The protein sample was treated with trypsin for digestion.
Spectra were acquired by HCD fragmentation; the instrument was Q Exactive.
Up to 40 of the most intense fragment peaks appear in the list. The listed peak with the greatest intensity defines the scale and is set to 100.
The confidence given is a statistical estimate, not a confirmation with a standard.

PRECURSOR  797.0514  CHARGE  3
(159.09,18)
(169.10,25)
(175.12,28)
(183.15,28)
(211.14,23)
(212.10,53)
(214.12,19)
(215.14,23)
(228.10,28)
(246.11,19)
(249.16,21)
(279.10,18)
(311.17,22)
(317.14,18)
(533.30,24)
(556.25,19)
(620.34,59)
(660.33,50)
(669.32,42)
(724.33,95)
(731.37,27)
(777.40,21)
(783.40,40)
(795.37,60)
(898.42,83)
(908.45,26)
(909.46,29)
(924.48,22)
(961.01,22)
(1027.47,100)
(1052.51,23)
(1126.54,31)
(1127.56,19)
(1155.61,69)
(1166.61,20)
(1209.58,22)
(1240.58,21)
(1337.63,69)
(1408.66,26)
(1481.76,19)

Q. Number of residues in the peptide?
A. Residue count: 22.

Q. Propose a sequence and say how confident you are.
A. SSAAYWTTLAPNVEDYSSSIAR
Match confidence: very high, 99%
Also possible: none

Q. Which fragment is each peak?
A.
y9	1027.47
y8	898.42
y12	1337.63
y6	620.34
int. PN	212.10
y12++	669.32
y7	783.40
y10	1126.54
y1	175.12
b3-H2O	228.10
y13	1408.66
int. AP	169.10
y5	533.30
b10	1052.51
int. TL	215.14
int. PNV	311.17
y11	1240.58
b3	246.11
int. NV	214.12
b4	317.14
int. DY	279.10
immonium W	159.09

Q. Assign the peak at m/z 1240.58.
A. For m/z 1240.58, the assignment is y11: the last 11 residues (NVEDYSSSIAR), charge 1+.